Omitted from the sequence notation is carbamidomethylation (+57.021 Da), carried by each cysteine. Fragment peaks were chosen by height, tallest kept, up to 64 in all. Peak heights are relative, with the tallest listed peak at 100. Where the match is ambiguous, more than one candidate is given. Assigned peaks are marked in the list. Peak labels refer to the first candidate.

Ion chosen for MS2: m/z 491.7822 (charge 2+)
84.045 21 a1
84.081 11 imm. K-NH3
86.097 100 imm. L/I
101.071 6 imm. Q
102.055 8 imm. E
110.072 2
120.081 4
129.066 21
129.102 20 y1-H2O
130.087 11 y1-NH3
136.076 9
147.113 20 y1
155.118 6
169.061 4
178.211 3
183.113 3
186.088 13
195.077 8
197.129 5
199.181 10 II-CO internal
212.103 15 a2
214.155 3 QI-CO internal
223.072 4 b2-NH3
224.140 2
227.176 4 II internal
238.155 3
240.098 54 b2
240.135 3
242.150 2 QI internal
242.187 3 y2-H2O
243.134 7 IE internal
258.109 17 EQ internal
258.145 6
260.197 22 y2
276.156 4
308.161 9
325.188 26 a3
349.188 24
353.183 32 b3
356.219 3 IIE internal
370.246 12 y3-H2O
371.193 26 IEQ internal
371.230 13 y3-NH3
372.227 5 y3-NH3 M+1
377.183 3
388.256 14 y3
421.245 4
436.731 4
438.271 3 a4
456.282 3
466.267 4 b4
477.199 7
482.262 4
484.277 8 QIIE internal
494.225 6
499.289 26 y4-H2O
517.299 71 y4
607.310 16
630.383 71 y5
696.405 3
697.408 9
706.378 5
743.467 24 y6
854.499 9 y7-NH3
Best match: (-18.01)-EQIIEQIK
ID confidence: very high, 99%
Other contenders: -
PTMs: cyclisation to pyroglutamate on the N-terminus | Chemical formula: C44H75N11O14 | Calculated mass: 981.5495 Da | Bond coverage: 6 of 7 | Observed mass: 981.550 Da | Order taken from the database: E1-Q2

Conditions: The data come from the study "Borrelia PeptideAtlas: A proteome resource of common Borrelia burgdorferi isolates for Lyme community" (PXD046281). The sample material stems from Borreliella burgdorferi. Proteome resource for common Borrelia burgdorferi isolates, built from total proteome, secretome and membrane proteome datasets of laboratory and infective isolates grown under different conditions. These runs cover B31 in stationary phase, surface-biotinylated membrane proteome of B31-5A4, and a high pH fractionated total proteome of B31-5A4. Sample conditions: run type: fraction series; strain: B31-5A4; extract: total proteome, high pH reversed-phase fractionation; fraction: fraction 8.